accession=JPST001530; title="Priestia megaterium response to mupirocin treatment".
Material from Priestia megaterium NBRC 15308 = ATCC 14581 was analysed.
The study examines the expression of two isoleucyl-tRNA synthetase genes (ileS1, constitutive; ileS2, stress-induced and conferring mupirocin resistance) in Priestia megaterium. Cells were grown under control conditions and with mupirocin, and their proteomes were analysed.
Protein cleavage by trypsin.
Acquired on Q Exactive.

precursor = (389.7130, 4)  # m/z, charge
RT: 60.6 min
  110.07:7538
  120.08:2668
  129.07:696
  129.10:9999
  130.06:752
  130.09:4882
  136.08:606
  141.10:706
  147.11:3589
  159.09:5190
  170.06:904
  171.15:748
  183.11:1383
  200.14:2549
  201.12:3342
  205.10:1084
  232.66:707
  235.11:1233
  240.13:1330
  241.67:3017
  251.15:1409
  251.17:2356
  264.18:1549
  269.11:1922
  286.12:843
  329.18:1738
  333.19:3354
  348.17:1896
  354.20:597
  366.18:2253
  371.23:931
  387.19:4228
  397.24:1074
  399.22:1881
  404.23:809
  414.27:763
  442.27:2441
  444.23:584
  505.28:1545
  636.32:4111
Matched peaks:
- y1 +K, 147.11
- y2 +W, 333.19
- y3 +A, 404.23
- y4 +T, 505.28
- y5 +M, 636.32
- y6^2 +H, 387.19
- b2 +AK, 200.14
- b3 +E, 329.18
- b4 +L, 442.27
- y1-H2O, 129.10
- y1-NH3, 130.09
- b2-NH3, 183.11
- a4, 414.27
- int(LH), 251.15
- int(HM), 269.11
- int(DLH), 366.18
- int(KEL), 371.23
- Imm-H, 110.07
- Imm-W, 159.09
Best match: AKELLDLHMTAWK
Posterior probability: 99%
Precursor mass error: +0.0 ppm | Explained intensity: 68% | Bond coverage: 9 of 12 | Source protein: Ribonucleoside-diphosphate reductase (BG04_1875, A0A0B6AI11) | Location: 710-722 | Organism: Priestia megaterium | Order taken from the database: A1-K2, L5-L7